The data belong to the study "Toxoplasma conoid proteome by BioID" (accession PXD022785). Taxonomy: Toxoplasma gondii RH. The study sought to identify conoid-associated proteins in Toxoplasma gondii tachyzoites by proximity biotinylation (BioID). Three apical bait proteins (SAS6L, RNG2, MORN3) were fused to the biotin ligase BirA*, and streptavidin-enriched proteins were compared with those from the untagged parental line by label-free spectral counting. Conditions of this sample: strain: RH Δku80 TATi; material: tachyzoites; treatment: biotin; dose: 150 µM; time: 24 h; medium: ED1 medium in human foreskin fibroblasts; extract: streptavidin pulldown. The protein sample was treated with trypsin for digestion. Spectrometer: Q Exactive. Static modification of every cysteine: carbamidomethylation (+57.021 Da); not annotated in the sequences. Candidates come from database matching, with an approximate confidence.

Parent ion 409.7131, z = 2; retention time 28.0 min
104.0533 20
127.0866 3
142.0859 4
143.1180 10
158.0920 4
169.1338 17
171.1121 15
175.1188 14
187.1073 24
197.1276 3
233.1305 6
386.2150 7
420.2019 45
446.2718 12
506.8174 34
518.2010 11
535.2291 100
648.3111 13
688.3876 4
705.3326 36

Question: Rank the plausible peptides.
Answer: LGLACER
ID confidence: near certain, 99%

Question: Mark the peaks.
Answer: 143.1180 [a2+], 158.0920 [y1-NH3+], 171.1121 [b2+], 175.1188 [y1+], 518.2010 [y4-NH3+], 535.2291 [y4+], 648.3111 [y5+], 705.3326 [y6+]

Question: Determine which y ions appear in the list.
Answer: y1, y4, y5 and y6.

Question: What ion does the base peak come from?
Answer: At m/z 535.2291: y4+, corresponding to the last 4 residues (ACER), charge 1+.

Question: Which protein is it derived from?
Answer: Uncharacterized protein (BN1205_046325, A0A0F7V121), residues 1814 to 1820.